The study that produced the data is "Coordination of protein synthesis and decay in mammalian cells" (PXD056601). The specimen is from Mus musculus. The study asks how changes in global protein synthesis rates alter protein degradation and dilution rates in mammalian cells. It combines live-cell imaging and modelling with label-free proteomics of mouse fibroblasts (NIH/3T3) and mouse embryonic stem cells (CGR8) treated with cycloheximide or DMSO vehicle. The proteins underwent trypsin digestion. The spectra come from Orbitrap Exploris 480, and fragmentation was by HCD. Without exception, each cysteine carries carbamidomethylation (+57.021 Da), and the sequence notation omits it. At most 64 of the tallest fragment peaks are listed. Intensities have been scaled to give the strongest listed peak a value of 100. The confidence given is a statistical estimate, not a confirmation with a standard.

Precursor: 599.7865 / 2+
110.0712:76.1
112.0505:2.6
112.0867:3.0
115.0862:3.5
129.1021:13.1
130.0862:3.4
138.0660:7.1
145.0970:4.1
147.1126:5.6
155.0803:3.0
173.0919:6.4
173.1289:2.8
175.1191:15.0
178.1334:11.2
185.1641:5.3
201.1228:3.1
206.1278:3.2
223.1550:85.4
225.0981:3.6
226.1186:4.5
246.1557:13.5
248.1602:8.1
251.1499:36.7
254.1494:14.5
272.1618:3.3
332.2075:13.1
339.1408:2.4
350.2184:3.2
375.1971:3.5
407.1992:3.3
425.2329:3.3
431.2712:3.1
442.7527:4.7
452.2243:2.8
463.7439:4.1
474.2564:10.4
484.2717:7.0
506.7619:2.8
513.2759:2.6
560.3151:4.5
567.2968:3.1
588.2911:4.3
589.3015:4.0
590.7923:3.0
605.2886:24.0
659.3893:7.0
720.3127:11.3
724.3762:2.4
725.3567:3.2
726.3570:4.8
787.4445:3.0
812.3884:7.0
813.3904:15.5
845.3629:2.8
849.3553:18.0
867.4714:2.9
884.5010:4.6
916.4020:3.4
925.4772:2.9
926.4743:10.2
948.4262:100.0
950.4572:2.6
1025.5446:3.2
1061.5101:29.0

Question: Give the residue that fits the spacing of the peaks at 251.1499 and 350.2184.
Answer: Observed difference: 99.0685. Matching residue: valine (V). Residue mass: 99.0684.

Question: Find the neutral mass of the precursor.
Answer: That works out to 1197.558 Da: (m/z − 1.00728) × 2.

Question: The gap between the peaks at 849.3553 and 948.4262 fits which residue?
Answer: Gap: 99.0709 | Match: valine (V) | Residue mass: 99.0684

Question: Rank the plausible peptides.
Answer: HIVEDTEEAR
Confidence in the match: 0.99
Could also be: none

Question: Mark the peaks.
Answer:
ion	m/z
immonium H	110.0712
immonium R-NH3	112.0867
y1	175.1191
a2	223.1550
y2	246.1557
b2	251.1499
b3-H2O	332.2075
b3	350.2184
y3	375.1971
y5	605.2886
y6	720.3127
y7	849.3553
y8	948.4262
y9	1061.5101

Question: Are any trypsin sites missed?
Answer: No site was missed.

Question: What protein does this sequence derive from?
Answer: Methionine synthase (Mtr, A6H5Y3), residues 674 to 683.

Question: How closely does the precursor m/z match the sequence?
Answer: Referenced to the computed m/z of 599.7886, the error is -3.4 ppm.

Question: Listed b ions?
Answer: b2 and b3.